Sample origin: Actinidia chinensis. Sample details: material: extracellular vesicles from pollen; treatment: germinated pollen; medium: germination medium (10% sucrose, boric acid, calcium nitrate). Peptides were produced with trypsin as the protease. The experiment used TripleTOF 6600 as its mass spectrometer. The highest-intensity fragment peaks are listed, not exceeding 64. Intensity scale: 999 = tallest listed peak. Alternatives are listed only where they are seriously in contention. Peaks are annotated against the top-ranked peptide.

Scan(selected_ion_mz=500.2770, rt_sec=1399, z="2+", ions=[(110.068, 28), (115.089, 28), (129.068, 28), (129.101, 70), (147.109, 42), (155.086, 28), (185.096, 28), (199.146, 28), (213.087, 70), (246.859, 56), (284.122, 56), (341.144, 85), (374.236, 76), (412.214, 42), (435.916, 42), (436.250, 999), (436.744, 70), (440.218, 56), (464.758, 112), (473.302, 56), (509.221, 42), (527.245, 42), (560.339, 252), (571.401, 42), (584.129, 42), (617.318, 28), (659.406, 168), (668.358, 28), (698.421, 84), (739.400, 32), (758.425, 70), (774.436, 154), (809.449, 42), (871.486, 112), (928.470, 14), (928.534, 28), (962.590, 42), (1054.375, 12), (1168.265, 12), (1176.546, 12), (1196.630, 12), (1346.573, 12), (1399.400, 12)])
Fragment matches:
374.236: y3
473.302: y4
560.339: y5
659.406: y6
774.436: y7
871.486: y8
436.250: y8++
464.758: y9++
129.068: b2
341.144: b4
440.218: b5
527.245: b6
739.400: b8
129.101: y1-H2O
213.087: int PD
Sequences that fit:
  AGPDVSVLNK 0.99
Bonds covered: 8 of 9
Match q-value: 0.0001
Measured neutral mass: 998.539 Da
Order not fixed by the main ion series: N9-K10